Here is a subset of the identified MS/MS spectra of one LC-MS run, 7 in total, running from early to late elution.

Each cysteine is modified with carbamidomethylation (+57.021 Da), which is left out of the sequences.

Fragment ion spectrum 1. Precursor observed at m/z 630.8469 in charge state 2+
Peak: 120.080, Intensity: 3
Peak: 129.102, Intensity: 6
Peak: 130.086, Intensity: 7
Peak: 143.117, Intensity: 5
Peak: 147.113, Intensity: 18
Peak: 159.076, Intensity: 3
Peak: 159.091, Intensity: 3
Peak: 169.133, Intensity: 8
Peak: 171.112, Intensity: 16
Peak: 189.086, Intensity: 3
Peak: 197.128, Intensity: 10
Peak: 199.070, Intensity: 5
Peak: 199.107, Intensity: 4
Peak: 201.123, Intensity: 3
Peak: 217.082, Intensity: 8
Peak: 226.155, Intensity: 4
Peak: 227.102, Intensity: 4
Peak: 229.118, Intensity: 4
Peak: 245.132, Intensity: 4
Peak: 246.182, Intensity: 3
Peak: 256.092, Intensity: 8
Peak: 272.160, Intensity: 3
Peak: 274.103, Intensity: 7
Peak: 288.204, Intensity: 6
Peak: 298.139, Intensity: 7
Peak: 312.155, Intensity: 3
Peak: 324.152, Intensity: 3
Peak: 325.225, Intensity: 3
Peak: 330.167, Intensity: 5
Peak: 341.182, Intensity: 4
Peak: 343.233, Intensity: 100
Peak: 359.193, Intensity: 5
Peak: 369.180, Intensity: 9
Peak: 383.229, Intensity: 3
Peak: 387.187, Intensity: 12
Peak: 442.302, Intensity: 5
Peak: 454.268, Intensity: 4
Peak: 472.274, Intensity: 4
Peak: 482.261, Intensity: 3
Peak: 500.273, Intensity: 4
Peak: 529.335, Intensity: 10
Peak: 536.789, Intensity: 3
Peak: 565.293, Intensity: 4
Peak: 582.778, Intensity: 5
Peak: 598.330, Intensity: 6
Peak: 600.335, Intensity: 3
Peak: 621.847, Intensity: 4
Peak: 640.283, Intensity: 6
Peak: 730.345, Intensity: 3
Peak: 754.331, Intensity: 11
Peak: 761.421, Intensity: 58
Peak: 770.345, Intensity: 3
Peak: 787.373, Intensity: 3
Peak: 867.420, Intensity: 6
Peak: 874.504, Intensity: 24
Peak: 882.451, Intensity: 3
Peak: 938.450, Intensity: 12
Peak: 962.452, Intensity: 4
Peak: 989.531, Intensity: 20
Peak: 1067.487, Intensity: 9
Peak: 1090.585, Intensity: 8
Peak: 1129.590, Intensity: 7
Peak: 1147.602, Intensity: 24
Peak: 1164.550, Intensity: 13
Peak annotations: 147.11 -> y1; 246.18 -> y2; 343.23 -> y3; 442.30 -> y4; 529.34 -> y5; 761.42 -> y7; 874.50 -> y8; 989.53 -> y9; 1090.59 -> y10; 1147.60 -> y11; 171.11 -> b2; 272.16 -> b3; 387.19 -> b4; 500.27 -> b5; 129.10 -> y1-H2O; 130.09 -> y1-NH3; 325.23 -> y3-H2O; 536.79 -> y10-H2O 2+; 1129.59 -> y11-H2O; 369.18 -> b4-H2O; 482.26 -> b5-H2O; 143.12 -> a2; 359.19 -> a4; 472.27 -> a5; 159.08 -> GT internal; 169.13 -> VP-CO internal; 189.09 -> TS internal; 197.13 -> VP internal; 199.07 -> TD-H2O internal; 201.12 -> DL-CO internal; 217.08 -> TD internal; 229.12 -> DL internal; 245.13 -> LM internal; 256.09 -> GTD-H2O internal; 274.10 -> GTD internal; 312.16 -> TDL-H2O internal; 330.17 -> TDL internal; 383.23 -> SVPV internal
Best hit: LGTDLMTSVPVK, almost certain, 99%
Molecular formula: C55H97N13O18S
Error: -0.2 ppm
Observed mass: 1259.679 Da

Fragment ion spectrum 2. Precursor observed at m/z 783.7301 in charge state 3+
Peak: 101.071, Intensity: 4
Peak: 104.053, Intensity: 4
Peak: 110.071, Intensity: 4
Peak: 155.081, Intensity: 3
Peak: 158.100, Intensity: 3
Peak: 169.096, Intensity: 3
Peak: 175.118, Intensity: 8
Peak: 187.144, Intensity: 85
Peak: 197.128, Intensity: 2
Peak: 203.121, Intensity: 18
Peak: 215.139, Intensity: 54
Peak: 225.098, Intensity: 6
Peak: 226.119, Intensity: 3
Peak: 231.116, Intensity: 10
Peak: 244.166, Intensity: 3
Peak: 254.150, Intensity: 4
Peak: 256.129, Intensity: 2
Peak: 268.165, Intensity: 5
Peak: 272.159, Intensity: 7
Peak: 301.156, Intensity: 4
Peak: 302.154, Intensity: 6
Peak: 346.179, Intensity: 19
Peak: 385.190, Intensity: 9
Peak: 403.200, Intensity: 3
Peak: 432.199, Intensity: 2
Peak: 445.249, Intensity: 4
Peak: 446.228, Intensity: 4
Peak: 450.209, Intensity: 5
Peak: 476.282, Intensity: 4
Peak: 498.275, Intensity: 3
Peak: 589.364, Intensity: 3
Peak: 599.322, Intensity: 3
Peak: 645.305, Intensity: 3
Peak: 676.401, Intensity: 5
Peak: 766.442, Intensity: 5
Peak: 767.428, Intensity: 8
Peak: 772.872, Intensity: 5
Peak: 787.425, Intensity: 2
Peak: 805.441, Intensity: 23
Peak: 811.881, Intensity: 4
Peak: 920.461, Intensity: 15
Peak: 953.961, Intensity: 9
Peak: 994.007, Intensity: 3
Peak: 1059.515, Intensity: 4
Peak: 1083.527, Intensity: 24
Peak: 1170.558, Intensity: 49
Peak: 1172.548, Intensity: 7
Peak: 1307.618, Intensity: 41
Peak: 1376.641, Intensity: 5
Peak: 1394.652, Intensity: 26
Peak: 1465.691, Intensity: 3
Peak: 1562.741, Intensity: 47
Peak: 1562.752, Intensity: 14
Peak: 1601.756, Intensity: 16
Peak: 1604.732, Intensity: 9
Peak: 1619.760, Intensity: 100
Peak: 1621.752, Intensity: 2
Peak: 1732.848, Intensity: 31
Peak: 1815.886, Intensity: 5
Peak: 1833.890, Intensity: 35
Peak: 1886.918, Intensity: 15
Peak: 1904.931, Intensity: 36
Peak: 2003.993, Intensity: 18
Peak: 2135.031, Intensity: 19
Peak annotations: 175.12 -> y1; 476.28 -> y4; 589.36 -> y5; 676.40 -> y6; 805.44 -> y7; 920.46 -> y8; 1083.53 -> y9; 1170.56 -> y10; 1307.62 -> y11; 1394.65 -> y12; 1465.69 -> y13; 1562.74 -> y14; 1619.76 -> y15; 1732.85 -> y16; 1833.89 -> y17; 1904.93 -> y18; 2003.99 -> y19; 2135.03 -> y20; 215.14 -> b2; 346.18 -> b3; 445.25 -> b4; 772.87 -> b15 2+; 645.31 -> y11-H2O 2+; 1376.64 -> y12-H2O; 1601.76 -> y15-H2O; 1815.89 -> y17-H2O; 1886.92 -> y18-H2O; 1059.52 -> y20-NH3 2+; 197.13 -> b2-H2O; 498.28 -> b5-H2O; 599.32 -> b6-H2O; 187.14 -> a2; 155.08 -> GP internal; 169.10 -> PA internal; 203.12 -> MV-CO internal; 225.10 -> SH internal; 226.12 -> GPA internal; 231.12 -> MV internal; 254.15 -> VAT-H2O internal; 256.13 -> PAS internal; 268.17 -> LGP internal; 272.16 -> VAT internal; 302.15 -> MVA internal; 403.20 -> MVAT internal; 104.05 -> Imm-M; 110.07 -> Imm-H
Best hit: TIMVATLGPASHSYDESLSTLR, almost certain, 99%
Molecular formula: C101H165N27O35S
Error: +0.1 ppm
Observed mass: 2348.168 Da

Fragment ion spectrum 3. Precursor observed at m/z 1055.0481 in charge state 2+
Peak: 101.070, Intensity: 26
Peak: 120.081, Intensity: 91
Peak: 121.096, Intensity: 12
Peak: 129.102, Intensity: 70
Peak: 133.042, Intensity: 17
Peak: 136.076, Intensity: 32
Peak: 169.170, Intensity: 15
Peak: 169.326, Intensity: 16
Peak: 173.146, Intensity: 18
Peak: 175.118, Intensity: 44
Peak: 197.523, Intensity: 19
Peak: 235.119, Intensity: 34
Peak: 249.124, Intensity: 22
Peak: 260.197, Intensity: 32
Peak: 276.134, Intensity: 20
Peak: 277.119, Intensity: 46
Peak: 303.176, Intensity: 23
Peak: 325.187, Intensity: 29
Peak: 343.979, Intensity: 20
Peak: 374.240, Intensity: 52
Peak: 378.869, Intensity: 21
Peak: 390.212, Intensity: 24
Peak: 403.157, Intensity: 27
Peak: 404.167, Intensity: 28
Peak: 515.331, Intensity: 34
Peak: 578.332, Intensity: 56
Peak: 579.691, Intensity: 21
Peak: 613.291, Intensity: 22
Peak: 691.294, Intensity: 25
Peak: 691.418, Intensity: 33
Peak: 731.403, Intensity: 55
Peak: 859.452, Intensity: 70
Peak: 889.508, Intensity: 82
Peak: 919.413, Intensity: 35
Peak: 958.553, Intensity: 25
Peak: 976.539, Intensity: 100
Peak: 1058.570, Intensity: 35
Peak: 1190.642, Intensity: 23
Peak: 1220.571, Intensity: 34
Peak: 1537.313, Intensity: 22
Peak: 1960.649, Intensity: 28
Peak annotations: 260.20 -> y2; 374.24 -> y3; 578.33 -> y5; 691.42 -> y6; 889.51 -> y8; 976.54 -> y9; 390.21 -> b3; 691.29 -> b6; 919.41 -> b8; 1220.57 -> b11; 129.10 -> y1-H2O; 958.55 -> y9-H2O; 120.08 -> Imm-F
Best hit: KFNGEDIDTISPTLGFNIK, almost certain, 99%
Molecular formula: C95H149N23O31
Error: +1.3 ppm
Observed mass: 2108.082 Da

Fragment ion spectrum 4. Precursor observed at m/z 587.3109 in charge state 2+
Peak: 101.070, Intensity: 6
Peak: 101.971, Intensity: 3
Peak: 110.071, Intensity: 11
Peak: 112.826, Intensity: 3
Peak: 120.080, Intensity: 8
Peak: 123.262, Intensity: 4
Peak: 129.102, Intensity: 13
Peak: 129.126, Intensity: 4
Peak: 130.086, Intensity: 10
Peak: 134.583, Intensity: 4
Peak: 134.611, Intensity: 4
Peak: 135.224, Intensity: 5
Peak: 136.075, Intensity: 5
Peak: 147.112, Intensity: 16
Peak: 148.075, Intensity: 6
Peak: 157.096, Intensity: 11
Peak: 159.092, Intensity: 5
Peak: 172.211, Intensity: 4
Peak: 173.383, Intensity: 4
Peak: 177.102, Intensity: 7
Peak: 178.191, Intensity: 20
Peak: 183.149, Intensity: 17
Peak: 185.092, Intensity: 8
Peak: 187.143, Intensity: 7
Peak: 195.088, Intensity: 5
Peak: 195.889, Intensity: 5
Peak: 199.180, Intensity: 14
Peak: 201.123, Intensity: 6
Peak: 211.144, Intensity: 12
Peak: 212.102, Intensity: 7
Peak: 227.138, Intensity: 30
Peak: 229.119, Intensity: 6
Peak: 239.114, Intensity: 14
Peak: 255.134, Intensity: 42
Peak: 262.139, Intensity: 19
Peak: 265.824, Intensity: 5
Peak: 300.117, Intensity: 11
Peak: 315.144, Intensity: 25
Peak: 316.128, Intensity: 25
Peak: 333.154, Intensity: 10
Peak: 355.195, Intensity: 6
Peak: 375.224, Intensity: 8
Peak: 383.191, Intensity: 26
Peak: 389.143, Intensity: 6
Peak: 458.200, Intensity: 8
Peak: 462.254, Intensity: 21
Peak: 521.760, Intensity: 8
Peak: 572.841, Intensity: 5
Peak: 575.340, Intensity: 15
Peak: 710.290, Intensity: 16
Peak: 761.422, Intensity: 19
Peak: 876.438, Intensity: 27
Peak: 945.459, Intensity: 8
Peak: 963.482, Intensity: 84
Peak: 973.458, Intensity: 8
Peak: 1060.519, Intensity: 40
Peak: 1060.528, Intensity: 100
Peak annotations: 147.11 -> y1; 262.14 -> y2; 375.22 -> y3; 462.25 -> y4; 575.34 -> y5; 761.42 -> y6; 876.44 -> y7; 963.48 -> y8; 1060.53 -> y9; 211.14 -> b2; 129.10 -> y1-H2O; 130.09 -> y1-NH3; 945.46 -> y8-H2O; 521.76 -> y9-H2O 2+; 183.15 -> a2; 157.10 -> PS-CO internal; 185.09 -> PS internal; 201.12 -> LS internal; 229.12 -> LD internal; 300.12 -> PSD internal; 389.14 -> SDW internal; 159.09 -> Imm-W
Best hit: LPSDWLSLDK, almost certain, 99%
Molecular formula: C54H84N12O17
Error: -0.4 ppm
Observed mass: 1172.607 Da

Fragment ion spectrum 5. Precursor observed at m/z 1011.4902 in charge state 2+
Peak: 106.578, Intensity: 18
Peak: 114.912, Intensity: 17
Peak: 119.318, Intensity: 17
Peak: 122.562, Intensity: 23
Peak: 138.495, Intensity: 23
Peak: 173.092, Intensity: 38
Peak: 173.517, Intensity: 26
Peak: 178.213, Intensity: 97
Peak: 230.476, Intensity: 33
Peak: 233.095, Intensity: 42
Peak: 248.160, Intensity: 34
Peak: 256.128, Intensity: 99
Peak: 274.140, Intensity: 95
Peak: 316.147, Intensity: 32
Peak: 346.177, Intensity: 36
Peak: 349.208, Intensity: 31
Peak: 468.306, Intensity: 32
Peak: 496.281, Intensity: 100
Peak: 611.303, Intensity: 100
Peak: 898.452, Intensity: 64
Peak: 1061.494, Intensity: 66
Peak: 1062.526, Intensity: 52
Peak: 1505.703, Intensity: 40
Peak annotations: 248.16 -> y2; 349.21 -> y3; 496.28 -> y4; 611.30 -> y5; 898.45 -> y8; 173.09 -> b2; 274.14 -> b3; 256.13 -> b3-H2O; 233.10 -> TM internal; 346.18 -> TML internal
Best hit: TATMLSDGAIYSSIDFTTK, highly likely, 90%
Molecular formula: C88H140N20O32S
Error: -0.2 ppm
Observed mass: 2020.966 Da

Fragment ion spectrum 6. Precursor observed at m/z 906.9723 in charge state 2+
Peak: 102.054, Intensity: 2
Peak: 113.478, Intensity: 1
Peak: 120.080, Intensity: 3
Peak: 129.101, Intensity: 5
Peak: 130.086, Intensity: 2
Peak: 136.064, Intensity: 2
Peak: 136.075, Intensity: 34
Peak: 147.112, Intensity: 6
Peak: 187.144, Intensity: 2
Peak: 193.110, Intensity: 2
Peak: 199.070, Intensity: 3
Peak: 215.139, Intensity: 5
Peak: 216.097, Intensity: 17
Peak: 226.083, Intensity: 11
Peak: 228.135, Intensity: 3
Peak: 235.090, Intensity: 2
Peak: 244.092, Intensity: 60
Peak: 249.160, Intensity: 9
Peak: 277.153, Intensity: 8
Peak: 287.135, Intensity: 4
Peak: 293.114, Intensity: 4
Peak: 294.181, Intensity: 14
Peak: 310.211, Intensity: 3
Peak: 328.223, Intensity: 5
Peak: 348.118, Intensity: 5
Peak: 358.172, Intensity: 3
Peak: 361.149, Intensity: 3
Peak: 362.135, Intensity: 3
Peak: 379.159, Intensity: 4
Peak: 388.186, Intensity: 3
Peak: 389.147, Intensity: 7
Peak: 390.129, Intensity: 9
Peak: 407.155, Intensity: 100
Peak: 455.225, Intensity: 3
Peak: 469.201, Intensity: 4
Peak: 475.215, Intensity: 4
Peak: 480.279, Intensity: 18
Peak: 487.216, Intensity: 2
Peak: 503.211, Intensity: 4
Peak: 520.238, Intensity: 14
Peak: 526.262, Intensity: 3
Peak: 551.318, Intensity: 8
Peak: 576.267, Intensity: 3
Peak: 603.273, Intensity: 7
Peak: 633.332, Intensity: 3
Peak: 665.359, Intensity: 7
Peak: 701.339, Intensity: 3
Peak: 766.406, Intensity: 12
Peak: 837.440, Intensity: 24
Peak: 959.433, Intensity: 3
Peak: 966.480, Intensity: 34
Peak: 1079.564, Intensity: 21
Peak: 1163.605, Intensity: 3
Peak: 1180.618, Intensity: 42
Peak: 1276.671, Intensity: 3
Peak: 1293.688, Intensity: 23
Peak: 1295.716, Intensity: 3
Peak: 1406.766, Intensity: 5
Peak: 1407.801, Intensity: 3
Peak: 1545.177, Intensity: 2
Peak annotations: 147.11 -> y1; 294.18 -> y2; 480.28 -> y4; 551.32 -> y5; 665.36 -> y6; 766.41 -> y7; 837.44 -> y8; 966.48 -> y9; 1079.56 -> y10; 1180.62 -> y11; 1293.69 -> y12; 1406.77 -> y13; 244.09 -> b2; 407.16 -> b3; 520.24 -> b4; 633.33 -> b5; 129.10 -> y1-H2O; 130.09 -> y1-NH3; 277.15 -> y2-NH3; 1163.61 -> y11-NH3; 1276.67 -> y12-NH3; 226.08 -> b2-H2O; 389.15 -> b3-H2O; 390.13 -> b3-NH3; 503.21 -> b4-NH3; 216.10 -> a2; 379.16 -> a3; 187.14 -> LT-CO internal; 215.14 -> LT internal; 287.14 -> ATN internal; 293.11 -> EY internal; 310.21 -> LLT-H2O internal; 328.22 -> LLT internal; 358.17 -> ATNA internal; 102.05 -> Imm-E; 120.08 -> Imm-F; 136.08 -> Imm-Y
Best hit: NEYLLTLEATNASVFK, almost certain, 99%
Molecular formula: C82H129N19O27
Error: -0.3 ppm
Observed mass: 1811.930 Da

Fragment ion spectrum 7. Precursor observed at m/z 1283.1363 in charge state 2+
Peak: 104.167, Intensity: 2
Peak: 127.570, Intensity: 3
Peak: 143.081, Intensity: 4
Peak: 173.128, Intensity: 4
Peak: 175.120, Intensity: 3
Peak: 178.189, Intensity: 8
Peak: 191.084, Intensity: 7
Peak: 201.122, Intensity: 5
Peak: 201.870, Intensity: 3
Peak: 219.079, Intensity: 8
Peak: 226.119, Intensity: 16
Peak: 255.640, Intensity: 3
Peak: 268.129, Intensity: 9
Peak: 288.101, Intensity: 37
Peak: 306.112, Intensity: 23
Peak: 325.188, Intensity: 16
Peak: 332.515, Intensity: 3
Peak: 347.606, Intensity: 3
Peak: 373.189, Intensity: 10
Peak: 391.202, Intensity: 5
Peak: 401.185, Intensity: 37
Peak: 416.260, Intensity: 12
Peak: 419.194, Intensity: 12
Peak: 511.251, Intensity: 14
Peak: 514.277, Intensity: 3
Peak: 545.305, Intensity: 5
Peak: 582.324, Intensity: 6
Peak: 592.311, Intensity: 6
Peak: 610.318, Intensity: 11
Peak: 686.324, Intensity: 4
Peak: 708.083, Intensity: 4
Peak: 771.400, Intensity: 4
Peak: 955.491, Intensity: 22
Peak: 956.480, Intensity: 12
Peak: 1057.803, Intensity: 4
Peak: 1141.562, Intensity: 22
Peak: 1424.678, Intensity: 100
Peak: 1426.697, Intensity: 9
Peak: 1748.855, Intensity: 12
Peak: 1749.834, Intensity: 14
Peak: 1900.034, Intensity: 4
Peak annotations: 175.12 -> y1; 416.26 -> y4; 545.31 -> y5; 771.40 -> y7; 955.49 -> y9; 1141.56 -> y10; 1424.68 -> y13; 1748.86 -> y16; 219.08 -> b2; 306.11 -> b3; 419.19 -> b4; 288.10 -> b3-H2O; 401.19 -> b4-H2O; 191.08 -> a2; 391.20 -> a4; 173.13 -> SL-CO internal; 201.12 -> SL internal; 226.12 -> PQ internal; 325.19 -> PQV internal; 511.25 -> PTSPQ internal; 610.32 -> PTSPQV internal
Best hit: SMSLIPTSPQVPGEWPSPEELGAR, highly likely, 90%
Molecular formula: C113H177N29O37S
Error: -0.0 ppm
Observed mass: 2564.258 Da

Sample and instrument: The enzyme used for digestion was trypsin. Recorded on Orbitrap Fusion Lumos.